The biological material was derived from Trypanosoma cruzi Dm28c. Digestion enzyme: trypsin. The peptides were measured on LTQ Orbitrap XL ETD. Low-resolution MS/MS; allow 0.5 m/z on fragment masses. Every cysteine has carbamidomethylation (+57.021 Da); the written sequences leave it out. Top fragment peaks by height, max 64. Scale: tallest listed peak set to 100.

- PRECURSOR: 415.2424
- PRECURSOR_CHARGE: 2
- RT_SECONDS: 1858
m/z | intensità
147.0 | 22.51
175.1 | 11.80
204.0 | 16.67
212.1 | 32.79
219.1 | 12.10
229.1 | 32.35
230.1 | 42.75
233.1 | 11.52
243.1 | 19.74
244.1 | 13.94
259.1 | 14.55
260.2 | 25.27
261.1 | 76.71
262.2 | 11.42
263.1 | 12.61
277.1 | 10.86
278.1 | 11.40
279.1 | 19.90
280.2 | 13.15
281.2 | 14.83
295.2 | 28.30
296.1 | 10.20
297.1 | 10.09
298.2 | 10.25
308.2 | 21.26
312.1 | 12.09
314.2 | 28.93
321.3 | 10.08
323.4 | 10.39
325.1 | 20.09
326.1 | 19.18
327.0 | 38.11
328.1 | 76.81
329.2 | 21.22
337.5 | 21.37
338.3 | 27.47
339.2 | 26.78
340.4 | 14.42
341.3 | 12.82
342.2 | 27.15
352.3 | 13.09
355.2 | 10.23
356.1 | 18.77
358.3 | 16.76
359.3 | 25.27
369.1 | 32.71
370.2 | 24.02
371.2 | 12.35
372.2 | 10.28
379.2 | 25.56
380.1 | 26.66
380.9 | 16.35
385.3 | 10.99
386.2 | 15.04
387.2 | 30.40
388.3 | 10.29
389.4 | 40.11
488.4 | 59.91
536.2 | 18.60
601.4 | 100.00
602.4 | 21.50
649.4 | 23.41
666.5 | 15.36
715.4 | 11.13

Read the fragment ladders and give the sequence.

Converting the precursor at m/z 415.2424 (2+) to neutral mass gives 828.470 Da.

y series from the C-terminal end, starting value H2O + H+ (19.018):
y2 260.2: +241.2 = perhaps K/Q + L/I (order unknown)
y3 359.3: +99.1 = V
y4 488.4: +129.1 = E
y5 601.4: +113.0 = L/I
y6 715.4: +114.0 = N
Step from the last y ion to MH+: 114.1 = N

b series, reading in from the N-terminus, initial value a proton (1.007):
b2 229.1: +228.1 = perhaps D + L/I, or E + V, or M + P, or N + N (order unknown)
b3 342.2: +113.1 = L/I

The steps fix NNLEV(241.2 Da), where a mass stands for residues that they leave open. Mass does not tell L from I, so L stands for either.

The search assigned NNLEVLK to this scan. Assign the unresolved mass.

241.2 = LK (calculated 241.179)
Its calculated mass is 828.471 Da, and the precursor gives 828.470.

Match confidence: near certain
Fragment assignments: 601.4 y(5), 488.4 y(4), 212.1 b(2)-NH3, 229.1 b(2), 314.2 a(3), 342.2 b(3), 260.2 y(2), 359.3 y(3), 602.4 y(5) iso1, 325.1 b(3)-NH3, 715.4 y(6)